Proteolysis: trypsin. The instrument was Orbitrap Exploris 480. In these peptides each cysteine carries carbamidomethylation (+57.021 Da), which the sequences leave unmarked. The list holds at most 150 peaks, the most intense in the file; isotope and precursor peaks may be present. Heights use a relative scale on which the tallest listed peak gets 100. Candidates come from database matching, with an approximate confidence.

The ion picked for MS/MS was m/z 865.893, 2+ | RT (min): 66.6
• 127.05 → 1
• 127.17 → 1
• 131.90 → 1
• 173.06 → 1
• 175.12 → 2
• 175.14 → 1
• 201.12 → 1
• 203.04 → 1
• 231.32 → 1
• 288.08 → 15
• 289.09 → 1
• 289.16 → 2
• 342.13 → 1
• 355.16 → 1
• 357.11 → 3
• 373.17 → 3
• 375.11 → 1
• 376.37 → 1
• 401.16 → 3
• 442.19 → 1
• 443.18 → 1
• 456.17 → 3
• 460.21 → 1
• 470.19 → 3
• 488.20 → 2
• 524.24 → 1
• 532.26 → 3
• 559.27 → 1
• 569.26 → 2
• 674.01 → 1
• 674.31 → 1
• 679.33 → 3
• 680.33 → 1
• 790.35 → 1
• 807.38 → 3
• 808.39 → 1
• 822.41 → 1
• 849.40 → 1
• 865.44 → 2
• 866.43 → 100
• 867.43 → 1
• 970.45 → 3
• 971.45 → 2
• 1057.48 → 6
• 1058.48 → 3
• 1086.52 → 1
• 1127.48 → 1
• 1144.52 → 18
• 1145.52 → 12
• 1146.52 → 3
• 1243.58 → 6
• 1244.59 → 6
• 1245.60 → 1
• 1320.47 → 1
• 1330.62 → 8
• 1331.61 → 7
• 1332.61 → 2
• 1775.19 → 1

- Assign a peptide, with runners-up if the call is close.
  N(+0.98)GDLSVSSYQFGWNR (prob. 99%)

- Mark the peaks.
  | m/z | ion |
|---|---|
| 173.06 | b2 |
| 175.12 | y1 |
| 201.12 | internal LS |
| 288.08 | b3 |
| 289.09 | b3 M+1 |
| 289.16 | y2 |
| 373.17 | a4 |
| 401.16 | b4 |
| 460.21 | a5 |
| 470.19 | b5-H2O |
| 488.20 | b5 |
| 532.26 | y4 |
| 569.26 | b6-H2O |
| 679.33 | y5 |
| 680.33 | y5 M+1 |
| 790.35 | y6-NH3 |
| 807.38 | y6 |
| 808.39 | y6 M+1 |
| 970.45 | y7 |
| 971.45 | y7 M+1 |
| 1057.48 | y8 |
| 1058.48 | y8 M+1 |
| 1127.48 | y9-NH3 |
| 1144.52 | y9 |
| 1145.52 | y9 M+1 |
| 1146.52 | y9 M+2 |
| 1243.58 | y10 |
| 1244.59 | y10 M+1 |
| 1245.60 | y10 M+2 |
| 1330.62 | y11 |
| 1331.61 | y11 M+1 |
| 1332.61 | y11 M+2 |

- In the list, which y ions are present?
  y1, y2, y4, y5, y6, y7, y8, y9, y10 and y11.